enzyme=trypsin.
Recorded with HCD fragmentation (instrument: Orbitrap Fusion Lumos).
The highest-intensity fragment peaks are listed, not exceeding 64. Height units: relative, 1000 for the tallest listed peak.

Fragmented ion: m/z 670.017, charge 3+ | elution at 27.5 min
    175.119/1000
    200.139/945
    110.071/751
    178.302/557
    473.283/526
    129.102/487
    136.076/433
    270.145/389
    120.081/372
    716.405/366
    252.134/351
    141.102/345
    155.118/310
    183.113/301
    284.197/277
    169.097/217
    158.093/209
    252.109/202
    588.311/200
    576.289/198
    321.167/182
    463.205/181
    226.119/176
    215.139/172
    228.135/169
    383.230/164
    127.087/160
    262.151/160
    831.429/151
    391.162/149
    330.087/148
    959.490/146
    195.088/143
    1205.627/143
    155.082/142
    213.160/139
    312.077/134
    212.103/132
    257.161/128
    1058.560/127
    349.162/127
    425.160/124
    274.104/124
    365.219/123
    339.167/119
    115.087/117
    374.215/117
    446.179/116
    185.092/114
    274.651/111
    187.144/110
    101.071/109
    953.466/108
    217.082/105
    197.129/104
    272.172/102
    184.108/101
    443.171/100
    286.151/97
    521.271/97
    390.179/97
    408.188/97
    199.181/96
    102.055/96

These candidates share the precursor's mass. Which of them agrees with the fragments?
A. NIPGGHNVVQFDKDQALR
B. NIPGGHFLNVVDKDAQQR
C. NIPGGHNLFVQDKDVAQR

C fits best. Looking at matched b and y ions, we get 3 for A, 5 for B and 11 for C.

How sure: 0.99
Matched peaks: [(101.071, "imm(Q)"), (110.071, "imm(H)"), (120.081, "imm(F)"), (158.093, "y_1-NH3"), (175.119, "y_1"), (200.139, "a_2"), (212.103, "internal PGG"), (228.135, "b_2"), (252.109, "internal GGH"), (286.151, "y_2-NH3"), (349.162, "internal PGGH"), (374.215, "y_3"), (463.205, "internal PGGHN"), (473.283, "y_4"), (521.271, "y_9-NH3++"), (576.289, "b_6"), (588.311, "y_5"), (716.405, "y_6"), (831.429, "y_7"), (959.490, "y_8"), (1058.560, "y_9"), (1205.627, "y_10")]